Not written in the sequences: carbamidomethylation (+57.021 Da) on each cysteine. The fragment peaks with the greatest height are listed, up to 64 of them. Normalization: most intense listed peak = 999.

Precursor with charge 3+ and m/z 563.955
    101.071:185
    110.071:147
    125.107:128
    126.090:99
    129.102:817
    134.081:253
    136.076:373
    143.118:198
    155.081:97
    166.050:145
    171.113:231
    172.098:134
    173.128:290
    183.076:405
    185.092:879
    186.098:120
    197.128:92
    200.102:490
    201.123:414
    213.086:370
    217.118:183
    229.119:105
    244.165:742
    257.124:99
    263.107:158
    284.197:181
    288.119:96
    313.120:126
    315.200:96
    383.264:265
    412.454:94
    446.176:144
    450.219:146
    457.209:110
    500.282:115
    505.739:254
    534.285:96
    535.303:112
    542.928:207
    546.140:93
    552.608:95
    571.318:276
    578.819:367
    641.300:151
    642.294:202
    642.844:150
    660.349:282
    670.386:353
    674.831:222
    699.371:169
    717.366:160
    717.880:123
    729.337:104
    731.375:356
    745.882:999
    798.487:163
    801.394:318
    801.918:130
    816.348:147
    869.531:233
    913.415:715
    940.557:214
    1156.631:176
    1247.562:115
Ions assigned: y2 = 244.165, y3 = 315.200, y5 = 500.282, y6 = 571.318, y7 = 670.386, y8 = 798.487, y10 = 940.557, y11²⁺ = 535.303, y12 = 1156.631, y12²⁺ = 578.819, y13²⁺ = 660.349, y14²⁺ = 717.366, y15²⁺ = 745.882, b2 = 200.102, b3 = 257.124, y1-H2O = 129.102, y16-NH3²⁺ = 801.394, b2-NH3 = 183.076, internal-SEA = 288.119, imm(Q) = 101.071, imm(Y) = 136.076
Top hit: AQGNYSEAAKVAANAPK
Conf.: secure
Runners-up: n/a
PTMs: none
Monoisotopic mass: 1688.8482 Da
Explained intensity: 44%
Protein: Clathrin heavy chain 1 (CLTC, Q00610)
Protein positions: 373-389
Protein's organism: Homo sapiens
Measured neutral mass: 1688.843 Da
Order taken from the database: A1-Q2, A13-N14, P16-K17

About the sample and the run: Sample species: Homo sapiens. The fragmentation method was HCD.